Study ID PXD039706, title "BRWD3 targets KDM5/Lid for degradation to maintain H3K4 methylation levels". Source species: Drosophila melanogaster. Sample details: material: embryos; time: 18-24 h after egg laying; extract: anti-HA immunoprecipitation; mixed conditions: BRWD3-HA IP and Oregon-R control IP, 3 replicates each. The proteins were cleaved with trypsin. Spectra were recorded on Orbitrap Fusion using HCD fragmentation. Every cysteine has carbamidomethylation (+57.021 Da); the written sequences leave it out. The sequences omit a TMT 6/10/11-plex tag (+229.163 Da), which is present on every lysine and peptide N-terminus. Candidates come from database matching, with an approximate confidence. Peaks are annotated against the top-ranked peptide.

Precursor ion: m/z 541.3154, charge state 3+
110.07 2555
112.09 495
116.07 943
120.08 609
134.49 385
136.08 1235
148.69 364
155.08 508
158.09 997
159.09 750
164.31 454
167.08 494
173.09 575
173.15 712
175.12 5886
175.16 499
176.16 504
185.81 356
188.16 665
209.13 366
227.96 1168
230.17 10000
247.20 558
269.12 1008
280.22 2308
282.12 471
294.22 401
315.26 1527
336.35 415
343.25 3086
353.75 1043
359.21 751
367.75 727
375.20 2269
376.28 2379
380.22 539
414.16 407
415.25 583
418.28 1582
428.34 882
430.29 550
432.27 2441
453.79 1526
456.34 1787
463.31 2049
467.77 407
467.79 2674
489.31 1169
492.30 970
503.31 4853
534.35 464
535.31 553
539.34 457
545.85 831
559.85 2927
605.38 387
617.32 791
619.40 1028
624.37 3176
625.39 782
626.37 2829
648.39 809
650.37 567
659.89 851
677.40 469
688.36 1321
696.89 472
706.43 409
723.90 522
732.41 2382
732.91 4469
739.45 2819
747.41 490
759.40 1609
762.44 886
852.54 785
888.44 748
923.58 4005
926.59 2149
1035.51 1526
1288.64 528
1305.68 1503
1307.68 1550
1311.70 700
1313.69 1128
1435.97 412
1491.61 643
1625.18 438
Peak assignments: 175.12 y1 +R, 375.20 y3 +AE, 617.32 y5 +LE, 688.36 y6 +A, 759.40 y7 +A, 888.44 y8 +E, 1035.51 y9 +F, 294.22 b1++ +K, 367.75 b2++ +F, 432.27 b3++ +E, 467.79 b4++ +A, 503.31 b5++ +A, 559.85 b6++ +L, 624.37 b7++ +E, 659.89 b8++ +A, 158.09 y1-NH3, 535.31 prec-H2O+++, 112.09 imm(R-NH3), 120.08 imm(F), 230.17 cleaved tag
Interpretation: KFEAALEAER 99%
Modified residues: only the fixed ones
Theoretical neutral mass: 1620.9241 Da
Mass error: +0.2 ppm
Cleavages seen: 9 of 9
From protein: Eukaryotic translation initiation factor 3 subunit A (eIF3a, Q9VN25)
Residues: 781-790
Measured neutral mass: 1620.924 Da